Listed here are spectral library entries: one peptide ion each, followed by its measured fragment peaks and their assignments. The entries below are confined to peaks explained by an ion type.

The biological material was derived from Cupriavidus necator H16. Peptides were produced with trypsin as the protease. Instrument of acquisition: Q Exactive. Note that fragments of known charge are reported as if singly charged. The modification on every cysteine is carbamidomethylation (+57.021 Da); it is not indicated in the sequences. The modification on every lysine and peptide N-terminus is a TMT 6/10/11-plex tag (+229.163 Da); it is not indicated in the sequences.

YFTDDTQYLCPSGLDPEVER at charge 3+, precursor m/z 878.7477
[101.072] 7 <immonium Q>
[133.044] 11 <immonium C(cam)>
[136.077] 53 <immonium Y>
[157.098] 4 <PS-28 internal>
[175.120] 18 <y1>
[185.093] 4 <PS internal>
[227.104] 6 <PE internal>
[230.115] 3 <TQ internal>
[230.172] 14 <intact tag>
[326.172] 5 <LDP internal>
[393.236] 9 <b1>
[403.232] 6 <y3>
[470.228] 7 <PSGLD internal>
[540.304] 10 <b2>
[612.302] 5 <y5-17>
[623.341] 3 <b3-18>
[629.328] 100 <y5>
[641.351] 9 <b3>
[744.355] 4 <y6>
[756.379] 20 <b4>
[871.406] 36 <b5>
[914.461] 6 <y8>
[944.458] 4 <a6>
[954.445] 15 <b6-18>
[972.456] 21 <b6>
[1001.491] 10 <y9>
[1072.518] 8 <a7>
[1082.502] 11 <b7-18>
[1098.545] 38 <y10>
[1100.512] 41 <b7>
[1235.577] 4 <a8>
[1258.576] 13 <y11>
[1263.576] 20 <b8>
Confidence: secure

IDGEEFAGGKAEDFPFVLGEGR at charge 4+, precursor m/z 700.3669
[102.056] 14 <immonium E>
[120.082] 100 <immonium F>
[175.120] 9 <y1>
[217.135] 14 <FP-28 internal>
[230.172] 25 <intact tag>
[232.142] 16 <y2>
[245.130] 15 <FP internal>
[343.256] 7 <b1>
[418.206] 26 <y4>
[458.283] 13 <b2>
[531.291] 29 <y5>
[630.358] 21 <y6>
[644.347] 21 <b4>
[745.394] 10 <a5>
[773.390] 58 <b5>
[777.427] 18 <y7>
[874.480] 33 <y8>
[920.458] 17 <b6>
[1021.549] 8 <y9>
[1462.798] 9 <b10>
[1777.904] 72 <b13>
[1807.957] 24 <y15>
[1878.992] 13 <y16>
[1896.981] 8 <a14>
[1924.972] 23 <b14>
Confidence: secure